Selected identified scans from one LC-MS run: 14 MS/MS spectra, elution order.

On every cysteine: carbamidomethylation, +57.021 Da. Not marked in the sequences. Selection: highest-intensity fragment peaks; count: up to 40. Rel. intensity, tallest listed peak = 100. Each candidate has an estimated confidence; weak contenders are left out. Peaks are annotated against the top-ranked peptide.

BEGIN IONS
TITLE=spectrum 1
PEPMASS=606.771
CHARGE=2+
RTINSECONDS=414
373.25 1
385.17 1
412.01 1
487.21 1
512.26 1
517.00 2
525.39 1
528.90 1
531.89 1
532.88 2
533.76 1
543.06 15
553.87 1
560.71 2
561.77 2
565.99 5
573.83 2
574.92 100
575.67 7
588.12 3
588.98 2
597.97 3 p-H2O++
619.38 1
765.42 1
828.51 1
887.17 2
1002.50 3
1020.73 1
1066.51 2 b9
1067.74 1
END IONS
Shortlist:
- RVESM[Oxidation]GM[Oxidation]QDK: 90%
Intensity explained: 3%
Cleavages seen: 1 of 9
Precursor neutral mass: 1211.527 Da

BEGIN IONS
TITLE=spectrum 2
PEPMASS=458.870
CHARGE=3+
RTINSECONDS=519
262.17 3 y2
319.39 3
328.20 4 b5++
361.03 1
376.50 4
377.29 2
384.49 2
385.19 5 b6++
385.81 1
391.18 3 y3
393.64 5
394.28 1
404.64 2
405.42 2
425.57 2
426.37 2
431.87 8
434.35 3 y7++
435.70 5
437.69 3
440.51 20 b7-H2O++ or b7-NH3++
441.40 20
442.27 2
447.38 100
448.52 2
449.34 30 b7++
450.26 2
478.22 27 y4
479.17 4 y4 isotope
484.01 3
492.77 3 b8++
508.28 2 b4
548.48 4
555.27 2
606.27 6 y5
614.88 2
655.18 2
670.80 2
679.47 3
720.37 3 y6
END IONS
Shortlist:
- QHIEM[Oxidation]NQSEDK: 99%
Intensity explained: 38%
Cleavages seen: 6 of 10
Precursor neutral mass: 1373.588 Da

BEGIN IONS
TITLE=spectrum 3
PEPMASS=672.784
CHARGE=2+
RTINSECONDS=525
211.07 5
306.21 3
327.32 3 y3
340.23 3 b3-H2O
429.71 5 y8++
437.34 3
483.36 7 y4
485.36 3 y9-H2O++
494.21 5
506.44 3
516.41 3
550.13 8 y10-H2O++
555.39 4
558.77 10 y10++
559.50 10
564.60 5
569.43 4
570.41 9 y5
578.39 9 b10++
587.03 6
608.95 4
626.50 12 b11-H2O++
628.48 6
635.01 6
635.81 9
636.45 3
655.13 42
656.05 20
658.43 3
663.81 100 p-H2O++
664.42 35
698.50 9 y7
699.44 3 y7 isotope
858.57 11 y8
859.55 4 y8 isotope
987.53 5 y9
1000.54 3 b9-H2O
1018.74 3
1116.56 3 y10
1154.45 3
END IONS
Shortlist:
- EVEECGASRHNG: 99%
Intensity explained: 53%
Cleavages seen: 8 of 11
Precursor neutral mass: 1343.553 Da

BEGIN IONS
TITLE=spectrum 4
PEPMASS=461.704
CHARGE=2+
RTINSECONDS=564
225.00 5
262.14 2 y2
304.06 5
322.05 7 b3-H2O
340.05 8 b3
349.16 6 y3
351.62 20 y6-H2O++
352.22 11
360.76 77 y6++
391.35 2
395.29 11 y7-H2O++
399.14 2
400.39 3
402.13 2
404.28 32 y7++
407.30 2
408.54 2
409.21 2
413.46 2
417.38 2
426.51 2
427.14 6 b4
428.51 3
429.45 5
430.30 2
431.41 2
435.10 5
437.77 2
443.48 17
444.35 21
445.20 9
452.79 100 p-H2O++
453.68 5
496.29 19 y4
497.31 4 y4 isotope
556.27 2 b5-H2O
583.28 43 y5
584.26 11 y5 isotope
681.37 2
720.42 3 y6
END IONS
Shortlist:
- DSHSFSSR: 99%
Intensity explained: 75%
Cleavages seen: 6 of 7
Precursor neutral mass: 921.393 Da

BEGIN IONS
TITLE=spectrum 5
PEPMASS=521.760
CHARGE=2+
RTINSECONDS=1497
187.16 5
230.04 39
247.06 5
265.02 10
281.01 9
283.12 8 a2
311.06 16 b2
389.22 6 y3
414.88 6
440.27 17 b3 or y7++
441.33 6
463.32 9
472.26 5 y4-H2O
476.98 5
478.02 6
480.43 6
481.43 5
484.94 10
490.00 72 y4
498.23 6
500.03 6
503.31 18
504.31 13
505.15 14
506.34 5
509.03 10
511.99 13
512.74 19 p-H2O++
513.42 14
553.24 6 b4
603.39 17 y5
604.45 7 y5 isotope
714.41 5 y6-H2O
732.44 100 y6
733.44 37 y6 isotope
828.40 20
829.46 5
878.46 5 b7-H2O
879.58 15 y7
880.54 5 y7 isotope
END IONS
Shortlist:
- YM[Oxidation]ELTIEK: 99%
Intensity explained: 58%
Cleavages seen: 5 of 7
Precursor neutral mass: 1041.505 Da

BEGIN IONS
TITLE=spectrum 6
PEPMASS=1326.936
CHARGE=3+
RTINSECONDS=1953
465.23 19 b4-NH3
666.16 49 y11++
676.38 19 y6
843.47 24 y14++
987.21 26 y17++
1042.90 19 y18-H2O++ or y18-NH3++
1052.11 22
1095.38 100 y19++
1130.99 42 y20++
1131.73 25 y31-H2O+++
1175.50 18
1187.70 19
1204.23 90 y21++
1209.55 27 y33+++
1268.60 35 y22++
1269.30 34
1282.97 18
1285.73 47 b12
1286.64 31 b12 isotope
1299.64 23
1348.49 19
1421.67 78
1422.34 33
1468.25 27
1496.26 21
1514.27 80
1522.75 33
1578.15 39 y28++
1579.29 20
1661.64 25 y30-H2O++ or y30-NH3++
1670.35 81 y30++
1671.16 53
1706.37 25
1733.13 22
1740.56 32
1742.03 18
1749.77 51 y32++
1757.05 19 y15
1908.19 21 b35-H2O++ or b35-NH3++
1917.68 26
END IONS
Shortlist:
- [Gln->pyro-Glu]-QNQQSAGQQGQFGTEFASETDAQQVRQQNQSAEQNK: 90%
Intensity explained: 56%
Cleavages seen: 14 of 35
Precursor neutral mass: 3977.786 Da

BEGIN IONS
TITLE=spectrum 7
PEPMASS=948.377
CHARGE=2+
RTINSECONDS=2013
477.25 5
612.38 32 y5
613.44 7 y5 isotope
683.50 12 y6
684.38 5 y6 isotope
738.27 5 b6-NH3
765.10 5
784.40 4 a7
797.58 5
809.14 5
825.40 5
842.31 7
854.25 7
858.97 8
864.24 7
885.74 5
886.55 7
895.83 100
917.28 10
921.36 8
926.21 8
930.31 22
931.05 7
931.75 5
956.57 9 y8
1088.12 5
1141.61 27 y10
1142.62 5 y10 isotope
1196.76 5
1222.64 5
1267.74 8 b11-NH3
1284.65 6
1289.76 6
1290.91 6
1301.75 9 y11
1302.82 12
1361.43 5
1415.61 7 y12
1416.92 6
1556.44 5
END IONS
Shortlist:
- YDDSNCGQCLACFTGK: 90%
Intensity explained: 31%
Cleavages seen: 6 of 15
Precursor neutral mass: 1894.739 Da

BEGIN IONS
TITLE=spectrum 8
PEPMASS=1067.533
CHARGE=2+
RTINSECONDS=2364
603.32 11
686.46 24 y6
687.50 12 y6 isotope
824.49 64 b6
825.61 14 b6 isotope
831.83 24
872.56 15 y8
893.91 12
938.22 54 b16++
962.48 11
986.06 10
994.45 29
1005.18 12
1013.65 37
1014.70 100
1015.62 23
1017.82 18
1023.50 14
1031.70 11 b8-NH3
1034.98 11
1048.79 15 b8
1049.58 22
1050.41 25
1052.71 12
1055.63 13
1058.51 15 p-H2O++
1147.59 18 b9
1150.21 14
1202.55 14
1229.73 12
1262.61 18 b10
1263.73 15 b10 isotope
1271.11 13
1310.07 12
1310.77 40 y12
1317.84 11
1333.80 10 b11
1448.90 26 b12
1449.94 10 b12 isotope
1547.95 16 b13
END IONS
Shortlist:
- LERYFDHSVDADVNVNLK: 99%
Intensity explained: 45%
Cleavages seen: 8 of 17
Precursor neutral mass: 2133.051 Da

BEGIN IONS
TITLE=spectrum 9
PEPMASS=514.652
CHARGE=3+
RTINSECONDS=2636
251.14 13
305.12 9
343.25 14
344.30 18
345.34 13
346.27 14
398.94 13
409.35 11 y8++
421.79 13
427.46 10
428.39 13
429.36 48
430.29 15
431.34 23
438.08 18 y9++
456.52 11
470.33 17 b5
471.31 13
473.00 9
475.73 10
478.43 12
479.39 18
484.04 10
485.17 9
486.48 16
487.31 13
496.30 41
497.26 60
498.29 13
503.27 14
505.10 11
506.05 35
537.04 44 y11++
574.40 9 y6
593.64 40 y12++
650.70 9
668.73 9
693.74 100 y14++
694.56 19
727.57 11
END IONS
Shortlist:
- GVSLIVVGSRGISGLK: 90%
Intensity explained: 30%
Cleavages seen: 6 of 15
Precursor neutral mass: 1540.934 Da

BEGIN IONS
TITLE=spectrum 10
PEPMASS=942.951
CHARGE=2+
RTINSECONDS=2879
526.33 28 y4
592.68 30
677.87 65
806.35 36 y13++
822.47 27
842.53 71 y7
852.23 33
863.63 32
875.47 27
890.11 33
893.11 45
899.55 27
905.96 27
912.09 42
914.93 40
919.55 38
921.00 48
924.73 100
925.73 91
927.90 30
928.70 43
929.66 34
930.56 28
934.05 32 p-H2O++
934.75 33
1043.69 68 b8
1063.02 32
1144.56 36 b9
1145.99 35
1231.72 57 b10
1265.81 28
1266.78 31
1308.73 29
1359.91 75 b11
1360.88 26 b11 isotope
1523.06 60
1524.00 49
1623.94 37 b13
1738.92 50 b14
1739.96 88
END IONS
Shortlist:
- [Gln->pyro-Glu]-QYQELRELTSQYTDK: 99%
Intensity explained: 30%
Cleavages seen: 7 of 14
Precursor neutral mass: 1883.887 Da

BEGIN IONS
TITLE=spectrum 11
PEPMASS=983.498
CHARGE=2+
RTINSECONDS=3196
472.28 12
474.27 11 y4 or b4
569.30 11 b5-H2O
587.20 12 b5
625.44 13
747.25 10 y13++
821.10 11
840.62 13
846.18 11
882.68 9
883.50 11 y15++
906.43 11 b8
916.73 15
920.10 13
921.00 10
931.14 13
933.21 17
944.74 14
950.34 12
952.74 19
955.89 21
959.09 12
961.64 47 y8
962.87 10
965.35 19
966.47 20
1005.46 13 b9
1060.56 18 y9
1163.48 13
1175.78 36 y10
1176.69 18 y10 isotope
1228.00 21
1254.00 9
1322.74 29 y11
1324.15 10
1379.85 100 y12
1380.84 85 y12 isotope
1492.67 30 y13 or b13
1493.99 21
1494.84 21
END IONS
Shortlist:
- EACLIGFDVQETETIIK: 99%
Intensity explained: 55%
Cleavages seen: 7 of 16
Precursor neutral mass: 1964.981 Da

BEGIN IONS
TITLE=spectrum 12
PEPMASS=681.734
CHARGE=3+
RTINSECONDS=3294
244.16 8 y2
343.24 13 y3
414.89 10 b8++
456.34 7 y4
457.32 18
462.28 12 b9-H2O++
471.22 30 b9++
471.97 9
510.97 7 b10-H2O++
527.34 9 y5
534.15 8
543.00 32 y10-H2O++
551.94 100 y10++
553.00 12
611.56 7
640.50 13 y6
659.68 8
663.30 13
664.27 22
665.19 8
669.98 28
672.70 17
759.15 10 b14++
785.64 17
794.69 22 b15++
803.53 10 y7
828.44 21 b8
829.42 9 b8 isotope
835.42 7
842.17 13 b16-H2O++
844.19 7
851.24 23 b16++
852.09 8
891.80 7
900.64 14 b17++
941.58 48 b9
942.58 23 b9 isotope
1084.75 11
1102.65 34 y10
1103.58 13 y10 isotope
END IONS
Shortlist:
- DIGRSVSLLPTTYIAIVPK: 99%
Intensity explained: 70%
Cleavages seen: 8 of 18
Precursor neutral mass: 2042.180 Da

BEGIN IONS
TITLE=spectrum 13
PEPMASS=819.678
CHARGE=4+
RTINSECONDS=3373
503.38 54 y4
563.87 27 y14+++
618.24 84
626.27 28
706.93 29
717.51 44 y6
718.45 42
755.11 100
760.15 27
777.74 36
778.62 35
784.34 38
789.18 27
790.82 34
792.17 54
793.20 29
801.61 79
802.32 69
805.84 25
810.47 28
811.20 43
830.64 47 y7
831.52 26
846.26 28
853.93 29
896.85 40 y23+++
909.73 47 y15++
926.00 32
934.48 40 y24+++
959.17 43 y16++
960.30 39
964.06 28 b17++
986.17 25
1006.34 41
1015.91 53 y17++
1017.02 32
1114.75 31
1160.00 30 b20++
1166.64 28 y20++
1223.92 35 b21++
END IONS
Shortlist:
- MESKIEILSTINVEHSDDLYKIVDTLNR: 99%
Intensity explained: 32%
Cleavages seen: 12 of 27
Precursor neutral mass: 3274.683 Da

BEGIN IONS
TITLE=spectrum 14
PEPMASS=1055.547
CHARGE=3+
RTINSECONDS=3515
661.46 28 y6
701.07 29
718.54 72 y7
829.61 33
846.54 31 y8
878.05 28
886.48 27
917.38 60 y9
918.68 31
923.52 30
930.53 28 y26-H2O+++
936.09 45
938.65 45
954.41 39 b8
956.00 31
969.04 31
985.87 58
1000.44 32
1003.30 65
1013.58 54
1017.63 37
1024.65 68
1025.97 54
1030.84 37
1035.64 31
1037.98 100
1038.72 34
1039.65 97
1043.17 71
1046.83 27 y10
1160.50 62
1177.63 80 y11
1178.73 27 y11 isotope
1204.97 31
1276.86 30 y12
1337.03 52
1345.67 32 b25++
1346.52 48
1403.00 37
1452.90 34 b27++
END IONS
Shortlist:
- QQTKIELIASENFVSEAVMEAQGSVLTNK: 90%
Intensity explained: 27%
Cleavages seen: 10 of 28
Precursor neutral mass: 3163.619 Da

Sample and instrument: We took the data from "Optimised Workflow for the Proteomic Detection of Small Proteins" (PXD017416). The sample material stems from Bacillus subtilis subsp. subtilis str. 168. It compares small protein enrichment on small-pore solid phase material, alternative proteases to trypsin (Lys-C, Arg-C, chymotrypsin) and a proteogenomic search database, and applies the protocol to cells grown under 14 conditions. Conditions of this sample: strain: 168 trp+; material: cells (intracellular proteins); extract: Lys-C digest; method: LTQ Orbitrap Elite, CID. The proteins underwent trypsin digestion. Tandem mass spectra were obtained by CID. MS2 resolution: low (0.5 m/z tolerance).